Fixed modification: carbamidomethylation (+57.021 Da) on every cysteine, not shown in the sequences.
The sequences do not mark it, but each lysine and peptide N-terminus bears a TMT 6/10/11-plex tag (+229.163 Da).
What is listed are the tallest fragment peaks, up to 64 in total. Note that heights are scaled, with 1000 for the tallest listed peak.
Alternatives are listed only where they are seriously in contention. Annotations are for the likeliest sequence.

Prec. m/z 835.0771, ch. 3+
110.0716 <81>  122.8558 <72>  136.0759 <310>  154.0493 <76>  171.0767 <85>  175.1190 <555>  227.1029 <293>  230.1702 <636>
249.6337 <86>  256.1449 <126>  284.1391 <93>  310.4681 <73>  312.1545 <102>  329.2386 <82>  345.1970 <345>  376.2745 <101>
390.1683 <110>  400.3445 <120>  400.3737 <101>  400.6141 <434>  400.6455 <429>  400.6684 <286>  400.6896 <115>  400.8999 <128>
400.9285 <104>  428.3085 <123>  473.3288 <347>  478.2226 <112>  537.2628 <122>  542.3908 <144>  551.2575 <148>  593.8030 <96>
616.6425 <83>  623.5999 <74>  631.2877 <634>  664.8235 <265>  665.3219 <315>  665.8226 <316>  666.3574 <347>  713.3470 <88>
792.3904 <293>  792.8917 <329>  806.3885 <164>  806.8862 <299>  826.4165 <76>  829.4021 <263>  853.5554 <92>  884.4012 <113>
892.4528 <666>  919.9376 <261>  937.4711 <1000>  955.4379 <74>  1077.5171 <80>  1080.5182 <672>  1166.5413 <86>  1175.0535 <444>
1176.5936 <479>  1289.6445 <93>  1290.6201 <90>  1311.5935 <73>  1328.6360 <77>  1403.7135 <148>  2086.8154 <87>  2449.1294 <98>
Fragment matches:
175.12: y1
666.36: y5
892.45: y7
345.20: b1
631.29: b5
551.26: b10^2
1328.64: b12
664.82: b12^2
713.35: b13^2
806.39: b14^2
792.89: y13-18^2
884.40: b8-17
955.44: b9-17
478.22: b9-17^2
829.40: p-17^3
390.17: int(PEY)
136.08: imm(Y)
230.17: intact tag
665.32: b12^2 iso1
665.82: b12^2 iso2
806.89: b14^2 iso1
Possible peptides:
1. DGGGDGGRAELNPWPEYINTR (prob. 0.90)
Elemental formula: C105[13C]4H164N31[15N]O36
Protein: threonine--tRNA ligase (Tars1, A0A0G2K9V6)
Residues: 36-56
Precursor neutral mass: 2502.209 Da

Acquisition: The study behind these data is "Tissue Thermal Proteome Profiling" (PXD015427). This one is from Rattus norvegicus. Cleavage enzyme: trypsin. MS instrument: Q Exactive | fragmentation: HCD.